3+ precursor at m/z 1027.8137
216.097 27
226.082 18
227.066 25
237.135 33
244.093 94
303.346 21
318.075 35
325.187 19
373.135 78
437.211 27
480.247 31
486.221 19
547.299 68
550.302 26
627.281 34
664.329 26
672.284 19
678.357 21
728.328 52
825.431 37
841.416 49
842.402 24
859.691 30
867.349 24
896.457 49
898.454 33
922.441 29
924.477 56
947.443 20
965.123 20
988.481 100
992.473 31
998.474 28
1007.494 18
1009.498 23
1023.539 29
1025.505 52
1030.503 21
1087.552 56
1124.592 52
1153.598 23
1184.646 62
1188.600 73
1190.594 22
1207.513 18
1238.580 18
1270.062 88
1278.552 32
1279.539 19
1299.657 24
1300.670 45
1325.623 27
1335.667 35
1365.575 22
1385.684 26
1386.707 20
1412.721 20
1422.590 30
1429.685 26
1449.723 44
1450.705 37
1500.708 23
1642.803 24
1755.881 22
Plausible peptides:
#1 NEELDAMM(ox)KEASGPINFTVFLTM(ox)FGEK 50%
#2 NEELDAM(ox)MKEASGPINFTVFLTM(ox)FGEK 50%
The doubt is over which residue is modified.
Source protein: Myosin regulatory light chain 11 (MYL11, Q96A32)
Species: Homo sapiens
Assigned peaks (top candidate): y8 988.481, b2 244.093, b3 373.135, y10 1188.600, y9 1087.552, y6 728.328, y7 841.416, y12 1449.723, y11 1335.667, y5 627.281, y4 480.247, b13 1422.590, a2 216.097, y6-CH4SO 664.329, b2-NH3 227.066, b12 1365.575, int. PIN 325.187, b6 672.284, b4 486.221, b2-H2O 226.082

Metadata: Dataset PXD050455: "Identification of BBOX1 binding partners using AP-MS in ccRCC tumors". Sample species: Homo sapiens. Proteins were subjected to digestion with trypsin. Mass spectrometer: Q Exactive HF. Fragmentation method: HCD.